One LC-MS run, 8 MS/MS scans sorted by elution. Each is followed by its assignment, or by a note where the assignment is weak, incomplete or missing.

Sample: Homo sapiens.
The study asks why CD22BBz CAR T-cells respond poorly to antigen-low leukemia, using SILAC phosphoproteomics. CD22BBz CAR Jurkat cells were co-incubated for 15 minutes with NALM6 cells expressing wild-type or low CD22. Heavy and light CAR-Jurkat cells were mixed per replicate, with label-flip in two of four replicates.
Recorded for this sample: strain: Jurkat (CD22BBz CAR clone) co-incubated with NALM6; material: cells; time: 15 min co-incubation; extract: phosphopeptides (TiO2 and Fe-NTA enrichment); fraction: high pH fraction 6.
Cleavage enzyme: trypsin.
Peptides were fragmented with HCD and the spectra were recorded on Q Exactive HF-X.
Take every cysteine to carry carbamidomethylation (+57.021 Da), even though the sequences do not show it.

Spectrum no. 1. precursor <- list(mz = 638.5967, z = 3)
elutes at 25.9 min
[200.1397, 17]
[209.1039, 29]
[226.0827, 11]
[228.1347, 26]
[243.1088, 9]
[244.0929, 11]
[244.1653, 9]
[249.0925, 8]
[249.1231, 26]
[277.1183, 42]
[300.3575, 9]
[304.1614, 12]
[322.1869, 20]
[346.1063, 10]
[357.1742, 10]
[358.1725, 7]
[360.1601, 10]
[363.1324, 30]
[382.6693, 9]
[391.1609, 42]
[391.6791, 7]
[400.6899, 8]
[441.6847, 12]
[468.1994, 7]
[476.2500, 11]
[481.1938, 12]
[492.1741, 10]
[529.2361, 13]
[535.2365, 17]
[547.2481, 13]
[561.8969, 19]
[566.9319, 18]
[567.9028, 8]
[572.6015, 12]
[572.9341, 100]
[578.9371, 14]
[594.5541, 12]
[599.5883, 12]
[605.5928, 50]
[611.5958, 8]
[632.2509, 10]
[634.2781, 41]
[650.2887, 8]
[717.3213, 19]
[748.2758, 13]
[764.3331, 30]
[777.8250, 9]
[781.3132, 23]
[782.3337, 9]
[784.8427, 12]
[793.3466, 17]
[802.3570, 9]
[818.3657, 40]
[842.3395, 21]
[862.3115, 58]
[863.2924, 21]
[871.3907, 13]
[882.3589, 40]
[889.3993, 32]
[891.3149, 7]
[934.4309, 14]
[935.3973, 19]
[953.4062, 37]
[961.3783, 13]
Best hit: AHLGS[Phospho]SDNVATM[Oxidation]SNEER - uncertain, 60%; or AHLGSS[Phospho]DNVATM[Oxidation]SNEER - uncertain, 40%
The doubt is over which residue is modified.
What each peak is (first sequence):
209.10: b2
304.16: y2
322.19: b3
382.67: b8-H3PO4 2+
391.16: y6 2+
441.68: y7 2+
468.20: y8-H2O 2+
481.19: b9 2+
529.24: y4-H2O
547.25: y4
634.28: y5
650.29: b7-H3PO4
717.32: y6-CH4SO
748.28: b7
764.33: b8-H3PO4
781.31: y6
818.37: y7-CH4SO
862.31: b8
882.36: y7
889.40: y8-CH4SO
934.43: b10-H3PO4
935.40: y8-H2O
953.41: y8
961.38: b9

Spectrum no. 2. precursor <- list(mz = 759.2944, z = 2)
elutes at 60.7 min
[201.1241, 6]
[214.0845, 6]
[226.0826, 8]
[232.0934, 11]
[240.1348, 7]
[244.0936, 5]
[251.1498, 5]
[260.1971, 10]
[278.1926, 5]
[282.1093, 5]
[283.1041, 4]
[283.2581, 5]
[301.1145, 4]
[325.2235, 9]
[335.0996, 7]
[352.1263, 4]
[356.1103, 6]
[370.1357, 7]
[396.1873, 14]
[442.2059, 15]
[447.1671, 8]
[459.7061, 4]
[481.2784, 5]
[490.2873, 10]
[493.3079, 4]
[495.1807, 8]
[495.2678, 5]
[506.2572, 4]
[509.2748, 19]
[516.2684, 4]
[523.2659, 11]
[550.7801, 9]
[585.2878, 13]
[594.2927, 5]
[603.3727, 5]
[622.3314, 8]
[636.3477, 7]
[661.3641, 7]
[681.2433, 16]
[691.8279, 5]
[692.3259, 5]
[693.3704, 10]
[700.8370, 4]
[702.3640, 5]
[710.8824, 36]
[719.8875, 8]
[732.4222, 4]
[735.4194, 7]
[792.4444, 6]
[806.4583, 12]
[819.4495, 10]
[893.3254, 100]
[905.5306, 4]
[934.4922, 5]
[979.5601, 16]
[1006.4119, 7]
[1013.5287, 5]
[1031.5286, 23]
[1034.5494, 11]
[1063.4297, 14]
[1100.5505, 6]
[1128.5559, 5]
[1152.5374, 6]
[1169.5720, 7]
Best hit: S[Phospho]SSLGIPDADCCR - uncertain, 45%; or SS[Phospho]SLGIPDADCCR - outside chance, 30%; or SSS[Phospho]LGIPDADCCR - outside chance, 20%
The doubt is over which residue is modified.
What each peak is (first sequence):
244.09: b3-H3PO4
447.17: y7 2+
495.18: y3
681.24: y5
893.33: y7
1006.41: y8
1063.43: y9

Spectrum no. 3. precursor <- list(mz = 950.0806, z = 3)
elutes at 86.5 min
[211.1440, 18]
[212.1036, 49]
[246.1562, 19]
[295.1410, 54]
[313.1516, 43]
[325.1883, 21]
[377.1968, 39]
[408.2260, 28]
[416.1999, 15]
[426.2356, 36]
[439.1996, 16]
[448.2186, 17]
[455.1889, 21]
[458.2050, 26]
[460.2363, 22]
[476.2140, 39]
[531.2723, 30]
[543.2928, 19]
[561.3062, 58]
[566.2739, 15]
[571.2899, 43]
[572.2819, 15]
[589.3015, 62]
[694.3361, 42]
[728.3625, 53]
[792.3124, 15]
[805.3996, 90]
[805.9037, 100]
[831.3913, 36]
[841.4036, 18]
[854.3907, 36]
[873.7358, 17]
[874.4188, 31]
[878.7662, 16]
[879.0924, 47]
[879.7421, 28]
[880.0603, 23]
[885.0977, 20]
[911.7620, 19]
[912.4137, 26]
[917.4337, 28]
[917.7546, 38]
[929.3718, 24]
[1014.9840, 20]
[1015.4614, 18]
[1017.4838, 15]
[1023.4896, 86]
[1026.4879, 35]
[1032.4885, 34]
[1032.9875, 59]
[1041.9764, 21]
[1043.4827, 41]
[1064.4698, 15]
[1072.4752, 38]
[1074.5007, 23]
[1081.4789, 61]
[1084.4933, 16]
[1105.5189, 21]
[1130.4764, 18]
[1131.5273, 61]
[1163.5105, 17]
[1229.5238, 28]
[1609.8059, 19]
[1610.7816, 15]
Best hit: LPNTYPNSSS[Phospho]PGPGGLGGSVHYAT[Phospho]MAR - uncertain, 50%; or LPNTYPNS[Phospho]SSPGPGGLGGSVHYAT[Phospho]MAR - outside chance, 30%; or LPNTYPNSS[Phospho]SPGPGGLGGSVHYAT[Phospho]MAR - outside chance, 15%
The doubt is over which residue is modified.
What each peak is (first sequence):
211.14: b2
212.10: int(PN)
246.16: y2
295.14: int(PNT-H2O)
313.15: int(PNT)
325.19: b3
377.20: y3
408.23: b4-H2O
416.20: y7-H3PO4 2+
426.24: b4
460.24: y4-H3PO4
476.21: int(PNTY)
531.27: y5-H3PO4
561.31: a5
566.27: y11-H3PO4 2+
571.29: b5-H2O
589.30: b5
694.34: y6-H3PO4
728.36: y15-H3PO4 2+
792.31: y6
805.40: y17-H3PO4 2+
805.90: y17-H3PO4 2+ iso1
831.39: y7-H3PO4
854.39: y17 2+
929.37: y7
1017.48: y9-H3PO4
1043.48: b10-H3PO4
1081.48: y22-H3PO4 2+
1130.48: y22 2+
1131.53: y11-H3PO4
1229.52: y11
1609.81: y17-H3PO4

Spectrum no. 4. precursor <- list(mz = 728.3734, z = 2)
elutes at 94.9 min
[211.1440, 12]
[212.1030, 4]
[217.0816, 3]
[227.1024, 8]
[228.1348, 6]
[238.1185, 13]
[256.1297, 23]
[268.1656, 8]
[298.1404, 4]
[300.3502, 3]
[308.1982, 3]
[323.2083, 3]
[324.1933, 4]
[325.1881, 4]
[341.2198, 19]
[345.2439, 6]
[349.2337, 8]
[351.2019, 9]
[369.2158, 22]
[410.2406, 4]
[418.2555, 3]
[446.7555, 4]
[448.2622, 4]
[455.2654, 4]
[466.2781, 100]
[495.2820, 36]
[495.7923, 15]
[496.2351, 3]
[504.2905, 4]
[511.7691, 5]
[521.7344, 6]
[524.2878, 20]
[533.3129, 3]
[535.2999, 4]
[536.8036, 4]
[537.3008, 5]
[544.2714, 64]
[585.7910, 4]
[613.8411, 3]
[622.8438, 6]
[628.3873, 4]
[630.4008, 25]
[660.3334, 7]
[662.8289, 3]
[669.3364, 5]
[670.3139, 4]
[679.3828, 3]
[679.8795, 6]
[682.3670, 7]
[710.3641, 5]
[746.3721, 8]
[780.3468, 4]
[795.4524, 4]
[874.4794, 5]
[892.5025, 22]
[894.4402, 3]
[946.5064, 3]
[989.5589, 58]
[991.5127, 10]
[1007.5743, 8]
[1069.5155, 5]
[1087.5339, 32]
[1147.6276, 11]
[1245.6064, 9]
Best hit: LPGTPPLFS[Phospho]PPPR - secure, 99%
Backbone bonds with an ion: 6 of 12
What each peak is:
211.14: b2
238.12: int(PGT-H2O)
256.13: int(PGT)
268.17: b3
308.20: int(PPL)
341.22: a4
351.20: b4-H2O
369.22: b4
446.76: y8-H3PO4 2+
448.26: b5-H2O
455.27: int(PPLF)
466.28: y4
495.28: y9-H3PO4 2+
535.30: y5-H3PO4
544.27: y9 2+
585.79: y10-H2O 2+
622.84: y12-H3PO4 2+
662.83: y12-H2O 2+
679.38: precursor-H3PO4 2+
679.88: precursor-H3PO4 2+ iso1
682.37: y6-H3PO4
780.35: y6
795.45: y7-H3PO4
892.50: b9-H3PO4
989.56: b10-H3PO4
1069.52: b10-H2O
1087.53: b10
1147.63: y11-H3PO4
1245.61: y11

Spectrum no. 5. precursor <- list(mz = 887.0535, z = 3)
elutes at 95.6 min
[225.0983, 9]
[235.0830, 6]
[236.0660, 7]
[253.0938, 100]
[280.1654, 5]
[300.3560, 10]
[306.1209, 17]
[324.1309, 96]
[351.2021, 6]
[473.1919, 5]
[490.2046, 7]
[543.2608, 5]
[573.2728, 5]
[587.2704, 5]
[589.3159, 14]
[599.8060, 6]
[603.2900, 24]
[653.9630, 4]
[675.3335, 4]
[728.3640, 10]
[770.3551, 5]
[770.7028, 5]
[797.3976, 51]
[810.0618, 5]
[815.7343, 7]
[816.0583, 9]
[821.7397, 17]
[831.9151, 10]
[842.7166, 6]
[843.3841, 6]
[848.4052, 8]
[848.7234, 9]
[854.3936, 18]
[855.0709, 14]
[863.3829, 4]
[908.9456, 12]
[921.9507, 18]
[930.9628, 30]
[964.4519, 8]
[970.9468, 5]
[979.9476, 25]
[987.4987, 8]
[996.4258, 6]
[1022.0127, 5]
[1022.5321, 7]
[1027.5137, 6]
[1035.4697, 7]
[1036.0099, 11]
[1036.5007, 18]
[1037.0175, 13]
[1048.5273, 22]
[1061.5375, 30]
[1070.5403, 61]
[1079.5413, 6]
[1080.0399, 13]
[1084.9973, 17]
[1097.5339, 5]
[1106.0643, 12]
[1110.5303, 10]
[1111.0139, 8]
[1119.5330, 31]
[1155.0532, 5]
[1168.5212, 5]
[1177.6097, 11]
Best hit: DHAPS[Phospho]IPTS[Phospho]PFGDSLESSTELRR - probable, 90%
Backbone bonds with an ion: 7 of 22
What each peak is:
225.10: a2
235.08: b2-H2O
253.09: b2
306.12: b3-H2O
324.13: b3
490.20: b5-H3PO4
589.32: y10 2+
603.29: b6-H3PO4
675.33: y12 2+
797.40: y14 2+
831.92: y15-H3PO4 2+
854.39: precursor-H3PO4 3+
930.96: y17-H3PO4 2+
970.95: y17-H2O 2+
979.95: y17 2+
987.50: y18-H3PO4 2+
1036.50: y18 2+
1119.53: y20-H3PO4 2+
1155.05: y21-H3PO4 2+
1168.52: y20 2+
1177.61: y10

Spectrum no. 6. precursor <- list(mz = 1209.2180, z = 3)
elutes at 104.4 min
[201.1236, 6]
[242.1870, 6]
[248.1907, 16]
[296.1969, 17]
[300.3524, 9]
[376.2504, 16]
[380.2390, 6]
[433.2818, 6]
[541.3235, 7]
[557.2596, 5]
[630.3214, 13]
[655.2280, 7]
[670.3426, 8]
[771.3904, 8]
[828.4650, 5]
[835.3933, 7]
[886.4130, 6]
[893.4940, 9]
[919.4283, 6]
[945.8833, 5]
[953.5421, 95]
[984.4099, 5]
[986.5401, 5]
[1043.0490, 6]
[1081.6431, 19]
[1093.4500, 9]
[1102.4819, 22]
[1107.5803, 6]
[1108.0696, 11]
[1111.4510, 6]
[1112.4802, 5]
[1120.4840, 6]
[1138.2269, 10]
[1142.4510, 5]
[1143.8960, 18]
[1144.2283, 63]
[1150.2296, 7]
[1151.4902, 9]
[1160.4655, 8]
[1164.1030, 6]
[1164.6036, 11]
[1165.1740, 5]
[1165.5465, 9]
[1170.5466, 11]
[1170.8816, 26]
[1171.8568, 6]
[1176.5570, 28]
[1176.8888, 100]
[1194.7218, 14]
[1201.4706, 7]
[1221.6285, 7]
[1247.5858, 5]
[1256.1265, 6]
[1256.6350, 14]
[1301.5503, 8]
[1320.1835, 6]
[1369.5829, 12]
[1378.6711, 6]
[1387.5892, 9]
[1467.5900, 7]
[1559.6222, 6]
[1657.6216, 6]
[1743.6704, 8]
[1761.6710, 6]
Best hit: ISENYS[Phospho]DKS[Phospho]DIENADESSSSILKPLISPAAER - favoured, 65%; or IS[Phospho]ENYSDKS[Phospho]DIENADESSSSILKPLISPAAER - outside chance, 10%; or ISENY[Phospho]SDKS[Phospho]DIENADESSSSILKPLISPAAER - outside chance, 10%
The doubt is over which residue is modified.
What each peak is (first sequence):
201.12: b2
541.32: y10 2+
630.32: y6
828.47: y16 2+
919.43: b8-H3PO4
953.54: y9
1043.05: y20 2+
1081.64: y10
1107.58: y21 2+
1164.10: y22 2+
1164.60: y22 2+ iso1
1176.56: precursor-H3PO4 3+
1176.89: precursor-H3PO4 3+ iso1
1194.72: y11
1221.63: y23 2+
1256.13: y24-H3PO4 2+
1256.64: y24-H3PO4 2+ iso1
1320.18: y25-H3PO4 2+
1743.67: b15-H3PO4

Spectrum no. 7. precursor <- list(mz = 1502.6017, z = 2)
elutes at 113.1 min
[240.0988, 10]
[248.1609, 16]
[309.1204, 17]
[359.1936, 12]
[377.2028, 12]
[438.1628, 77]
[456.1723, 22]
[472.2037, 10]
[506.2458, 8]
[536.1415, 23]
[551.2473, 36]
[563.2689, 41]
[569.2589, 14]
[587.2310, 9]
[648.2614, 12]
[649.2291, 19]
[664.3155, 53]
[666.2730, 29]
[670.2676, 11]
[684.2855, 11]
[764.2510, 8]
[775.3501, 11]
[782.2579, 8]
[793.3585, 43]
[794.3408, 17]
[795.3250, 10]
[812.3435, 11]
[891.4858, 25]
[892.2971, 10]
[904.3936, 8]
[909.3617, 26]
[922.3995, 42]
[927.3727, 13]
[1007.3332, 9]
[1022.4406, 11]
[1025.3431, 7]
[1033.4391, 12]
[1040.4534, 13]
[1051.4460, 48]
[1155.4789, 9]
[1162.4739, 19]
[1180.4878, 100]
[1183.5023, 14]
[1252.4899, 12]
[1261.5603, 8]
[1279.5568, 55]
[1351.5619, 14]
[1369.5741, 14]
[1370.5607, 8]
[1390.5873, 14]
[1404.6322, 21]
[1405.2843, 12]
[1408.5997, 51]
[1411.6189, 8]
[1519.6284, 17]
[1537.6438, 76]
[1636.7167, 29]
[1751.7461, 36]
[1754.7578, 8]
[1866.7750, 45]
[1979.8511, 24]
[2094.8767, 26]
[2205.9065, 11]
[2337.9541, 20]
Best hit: EQS[Phospho]ELDQDLDDVEEVEEEETGEETK - secure, 99%
Backbone bonds with an ion: 19 of 24
What each peak is:
240.10: b2-H2O
248.16: y2
359.19: y3-H2O
377.20: y3
456.17: b4-H3PO4
472.20: int(LDQD)
506.25: y4
536.14: b4-H2O
563.27: y5
569.26: b5-H3PO4
649.23: b5-H2O
664.32: y6
684.29: b6-H3PO4
764.25: b6-H2O
775.35: y7-H2O
782.26: b6
793.36: y7
812.34: b7-H3PO4
904.39: y8-H2O
922.40: y8
927.37: b8-H3PO4
1007.33: b8-H2O
1025.34: b8
1033.44: y9-H2O
1040.45: b9-H3PO4
1051.45: y9
1155.48: b10-H3PO4
1162.47: y10-H2O
1180.49: y10
1279.56: y11
1369.57: b12-H3PO4
1390.59: y12-H2O
1408.60: y12
1519.63: y13-H2O
1537.64: y13
1636.72: y14
1751.75: y15
1866.78: y16
1979.85: y17
2094.88: y18
2205.91: y19-NH3
2337.95: y20

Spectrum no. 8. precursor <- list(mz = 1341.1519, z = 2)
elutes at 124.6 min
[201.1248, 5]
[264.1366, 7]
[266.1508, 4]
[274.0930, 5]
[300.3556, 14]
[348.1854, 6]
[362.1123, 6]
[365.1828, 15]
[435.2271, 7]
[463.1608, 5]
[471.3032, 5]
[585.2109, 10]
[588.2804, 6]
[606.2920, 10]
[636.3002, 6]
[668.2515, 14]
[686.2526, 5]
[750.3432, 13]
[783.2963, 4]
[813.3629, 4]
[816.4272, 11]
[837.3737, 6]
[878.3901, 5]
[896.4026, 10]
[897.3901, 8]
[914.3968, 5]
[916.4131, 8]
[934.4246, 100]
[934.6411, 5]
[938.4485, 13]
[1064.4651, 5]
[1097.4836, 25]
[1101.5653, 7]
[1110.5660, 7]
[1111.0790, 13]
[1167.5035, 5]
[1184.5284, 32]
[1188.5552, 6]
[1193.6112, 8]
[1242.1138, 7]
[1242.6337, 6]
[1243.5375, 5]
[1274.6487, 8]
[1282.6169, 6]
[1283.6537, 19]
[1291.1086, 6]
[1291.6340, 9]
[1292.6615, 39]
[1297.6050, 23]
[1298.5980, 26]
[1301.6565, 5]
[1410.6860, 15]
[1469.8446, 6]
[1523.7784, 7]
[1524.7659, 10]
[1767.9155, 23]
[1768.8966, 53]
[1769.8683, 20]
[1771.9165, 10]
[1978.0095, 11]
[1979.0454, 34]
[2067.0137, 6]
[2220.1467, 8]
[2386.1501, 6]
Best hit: TPPS[Phospho]PGSPLPFLLLSYPSGGGGSSGSGK - favoured, 75%; or T[Phospho]PPSPGSPLPFLLLSYPSGGGGSSGSGK - outside chance, 20%
The doubt is over which residue is modified.
What each peak is (first sequence):
201.12: int(LS)
348.19: y4
362.11: int(PPS[Phospho])
365.18: b4-H3PO4
435.23: y5
463.16: b4
606.29: b7-H3PO4
636.30: y8
686.25: b7-H2O
750.34: y10
783.30: b8-H2O
816.43: b9-H3PO4
837.37: y11
896.40: b9-H2O
914.40: b9
916.41: y12-H2O
934.42: y12
1097.48: y13
1101.57: y24-NH3 2+
1167.50: y14-NH3
1184.53: y14
1242.11: y26 2+
1297.61: y15
1298.60: y15 iso1
1410.69: y16
1523.78: y17
1767.92: y19
1978.01: y21
2386.15: y25